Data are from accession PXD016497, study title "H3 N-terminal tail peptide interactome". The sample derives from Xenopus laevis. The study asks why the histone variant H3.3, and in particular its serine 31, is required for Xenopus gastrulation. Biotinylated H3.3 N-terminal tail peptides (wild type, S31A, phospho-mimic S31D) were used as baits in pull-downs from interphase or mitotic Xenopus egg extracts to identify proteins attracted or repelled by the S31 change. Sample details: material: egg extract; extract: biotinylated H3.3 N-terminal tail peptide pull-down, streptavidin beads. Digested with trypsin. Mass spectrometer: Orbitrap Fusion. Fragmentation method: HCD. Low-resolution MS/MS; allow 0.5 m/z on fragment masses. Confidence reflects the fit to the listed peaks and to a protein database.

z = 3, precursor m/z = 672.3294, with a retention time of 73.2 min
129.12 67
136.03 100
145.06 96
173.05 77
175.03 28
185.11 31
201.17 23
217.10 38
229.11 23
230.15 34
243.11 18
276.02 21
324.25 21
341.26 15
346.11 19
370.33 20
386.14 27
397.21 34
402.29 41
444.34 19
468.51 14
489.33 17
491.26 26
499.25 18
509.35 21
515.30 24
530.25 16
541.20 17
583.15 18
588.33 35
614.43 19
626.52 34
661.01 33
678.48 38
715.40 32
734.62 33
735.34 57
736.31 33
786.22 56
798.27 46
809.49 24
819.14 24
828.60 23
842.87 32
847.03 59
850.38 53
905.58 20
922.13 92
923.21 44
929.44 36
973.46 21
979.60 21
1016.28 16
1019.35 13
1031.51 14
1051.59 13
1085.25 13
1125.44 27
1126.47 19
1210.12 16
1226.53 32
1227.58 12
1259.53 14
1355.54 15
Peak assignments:
  175.03 y1 +R
  491.26 y4 +QMG
  588.33 y5 +P
  735.34 y6 +F
  850.38 y7 +D
  1125.44 y9 +FK
  1226.53 y10 +T
  1355.54 y11 +E
  678.48 y11^2
  734.62 y12^2 +L
  786.22 y13^2 +C
  842.87 y14^2 +I
  922.13 y16^2 +GT
  173.05 b2 +TA
  230.15 b3 +G
  444.34 b5 +TI
  583.15 b11^2
  346.11 y3-17
  145.06 a2
  736.31 y6 iso1
  1126.47 y9 iso1
  1227.58 y10 iso1
Interpretation: TAGTICLETFKDFPQMGR
Estimated confidence: 99%
PTMs: none
Calculated mass: 2013.9652 Da
Precursor mass error: +0.6 ppm
Cleavages seen: 13 of 17
Precursor neutral mass: 2013.966 Da
Stretches of unproven order: T1-A2, F10-K11, Q15-G17